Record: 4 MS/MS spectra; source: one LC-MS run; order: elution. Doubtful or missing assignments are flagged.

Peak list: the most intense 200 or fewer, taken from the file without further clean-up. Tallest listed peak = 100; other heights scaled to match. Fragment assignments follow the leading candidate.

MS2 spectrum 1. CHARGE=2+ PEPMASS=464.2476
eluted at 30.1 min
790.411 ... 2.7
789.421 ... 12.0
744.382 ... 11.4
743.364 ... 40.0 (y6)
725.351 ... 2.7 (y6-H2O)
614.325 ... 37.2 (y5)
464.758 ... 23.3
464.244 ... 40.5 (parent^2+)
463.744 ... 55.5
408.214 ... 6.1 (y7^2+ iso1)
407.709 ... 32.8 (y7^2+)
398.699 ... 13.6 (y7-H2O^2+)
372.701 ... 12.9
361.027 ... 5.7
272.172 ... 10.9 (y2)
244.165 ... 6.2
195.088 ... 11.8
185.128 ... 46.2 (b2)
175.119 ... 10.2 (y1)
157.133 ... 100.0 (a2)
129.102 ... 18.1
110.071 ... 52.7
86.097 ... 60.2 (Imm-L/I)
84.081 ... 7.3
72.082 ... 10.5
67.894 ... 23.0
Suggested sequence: LAEDINPR (fairly confident, 85%); ALEGGQQPK (doubtful, 10%)
The evidence is split between these peptides.
Theoretical neutral mass: 926.4821 Da; Measured neutral mass: 926.481 Da; Order taken from the database: D4-N6

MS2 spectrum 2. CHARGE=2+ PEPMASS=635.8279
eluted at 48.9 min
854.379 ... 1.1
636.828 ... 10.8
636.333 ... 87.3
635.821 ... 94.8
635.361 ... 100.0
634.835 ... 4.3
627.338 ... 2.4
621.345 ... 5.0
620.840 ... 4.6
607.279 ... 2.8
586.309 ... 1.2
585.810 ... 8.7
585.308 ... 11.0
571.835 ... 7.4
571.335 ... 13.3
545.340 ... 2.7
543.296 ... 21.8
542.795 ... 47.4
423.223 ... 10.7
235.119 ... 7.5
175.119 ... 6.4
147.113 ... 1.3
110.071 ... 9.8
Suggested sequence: no confident match
Measured neutral mass: 1269.641 Da

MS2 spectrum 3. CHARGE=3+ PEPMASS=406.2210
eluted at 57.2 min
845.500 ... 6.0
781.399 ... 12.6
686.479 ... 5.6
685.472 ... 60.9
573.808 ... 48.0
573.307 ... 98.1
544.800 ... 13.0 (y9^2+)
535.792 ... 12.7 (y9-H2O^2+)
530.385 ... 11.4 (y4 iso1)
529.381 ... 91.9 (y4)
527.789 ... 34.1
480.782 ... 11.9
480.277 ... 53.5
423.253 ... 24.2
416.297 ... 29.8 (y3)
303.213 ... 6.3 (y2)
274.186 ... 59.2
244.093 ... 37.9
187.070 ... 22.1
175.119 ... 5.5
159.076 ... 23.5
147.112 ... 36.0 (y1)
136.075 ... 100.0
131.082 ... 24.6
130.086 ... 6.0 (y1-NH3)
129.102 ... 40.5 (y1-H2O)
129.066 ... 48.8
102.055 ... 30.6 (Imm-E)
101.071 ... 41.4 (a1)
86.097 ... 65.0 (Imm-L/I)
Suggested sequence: QISDDELIRK (fairly confident, 95%)
Theoretical neutral mass: 1215.6459 Da; Measured neutral mass: 1215.641 Da; Order taken from the database: I2-E6

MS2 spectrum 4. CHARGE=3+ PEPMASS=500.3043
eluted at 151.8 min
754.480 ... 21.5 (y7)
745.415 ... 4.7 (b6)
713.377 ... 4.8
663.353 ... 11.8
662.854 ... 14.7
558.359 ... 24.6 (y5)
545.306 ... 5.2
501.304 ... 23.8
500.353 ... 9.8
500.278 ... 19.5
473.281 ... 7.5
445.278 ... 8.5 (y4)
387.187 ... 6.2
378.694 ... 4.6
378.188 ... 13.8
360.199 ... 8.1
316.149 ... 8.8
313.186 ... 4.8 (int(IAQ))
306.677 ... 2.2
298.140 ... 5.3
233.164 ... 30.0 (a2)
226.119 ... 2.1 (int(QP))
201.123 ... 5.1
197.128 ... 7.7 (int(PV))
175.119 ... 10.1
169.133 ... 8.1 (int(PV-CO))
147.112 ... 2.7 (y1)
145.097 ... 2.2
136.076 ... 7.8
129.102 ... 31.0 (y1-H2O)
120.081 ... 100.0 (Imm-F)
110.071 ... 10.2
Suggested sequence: FLDKLQPVIAQVK (fairly confident, 85%)
Theoretical neutral mass: 1497.8919 Da; Measured neutral mass: 1497.891 Da; Order taken from the database: F1-Q6, P7-V8, A10-V12

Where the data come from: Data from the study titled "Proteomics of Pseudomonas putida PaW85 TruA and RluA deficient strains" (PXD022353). The analysed material came from Pseudomonas putida KT2440. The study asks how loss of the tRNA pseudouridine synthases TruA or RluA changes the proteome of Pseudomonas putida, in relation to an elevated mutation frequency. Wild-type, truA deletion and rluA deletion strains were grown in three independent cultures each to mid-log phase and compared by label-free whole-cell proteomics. Sample details: strain: PaW85 (KT2440 isogenic); material: whole cells; genotype: truA deletion; medium: M9 glucose + casamino acids; time: mid-log phase. Protease: trypsin. MS instrument: LTQ Orbitrap XL.